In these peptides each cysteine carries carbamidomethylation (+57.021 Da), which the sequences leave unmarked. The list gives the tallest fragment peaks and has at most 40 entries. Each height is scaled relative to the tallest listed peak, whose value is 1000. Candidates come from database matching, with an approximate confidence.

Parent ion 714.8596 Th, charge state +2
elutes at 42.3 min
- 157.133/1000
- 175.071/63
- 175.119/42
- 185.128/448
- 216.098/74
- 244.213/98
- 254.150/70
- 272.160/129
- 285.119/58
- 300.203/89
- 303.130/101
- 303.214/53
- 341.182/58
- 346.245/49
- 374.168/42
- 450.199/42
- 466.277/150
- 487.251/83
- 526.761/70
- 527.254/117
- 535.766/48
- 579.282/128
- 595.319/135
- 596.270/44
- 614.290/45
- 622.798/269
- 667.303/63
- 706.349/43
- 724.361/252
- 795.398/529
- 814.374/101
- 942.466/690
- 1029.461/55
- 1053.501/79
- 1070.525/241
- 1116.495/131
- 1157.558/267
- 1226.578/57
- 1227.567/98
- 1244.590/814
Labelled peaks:
  303.214 y2+
  466.277 y3+
  595.319 y4+
  724.361 y5+
  795.398 y6+
  942.466 y7+
  1070.525 y8+
  535.766 y8++
  1157.558 y9+
  579.282 y9++
  1244.590 y10+
  622.798 y10++
  185.128 b2+
  272.160 b3+
  487.251 b5+
  1053.501 y8-NH3+
  526.761 y8-H2O++
  527.254 y8-NH3++
  1226.578 y10-H2O+
  1227.567 y10-NH3+
  614.290 y10-NH3++
  254.150 b3-H2O+
  341.182 b4-H2O+
  157.133 a2+
  706.349 p-NH3++
  175.071 internal SS
  216.098 internal SQ
  285.119 internal SSQ-H2O
  303.130 internal SSQ
  450.199 internal SSQF
Putative peptide: AISSQFAEEYRK
Confidence: very strong
Lower-ranked matches: nothing close
PTMs: none
Error: +0.1 ppm
Explained intensity: 90%
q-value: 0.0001
Observed mass: 1427.705 Da
Residues the ladder does not order: A1-I2, R11-K12

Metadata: This sample is of Entamoeba histolytica HM-1:IMSS origin. Sample conditions: strain: HM-1:IMSS; material: trophozoites; genotype: empty vector (pEhEx-HA mock); treatment: DSP crosslinking; medium: BIS medium; extract: anti-HA co-immunoprecipitation eluate. The proteins were cleaved with trypsin. Run on Orbitrap Fusion Lumos.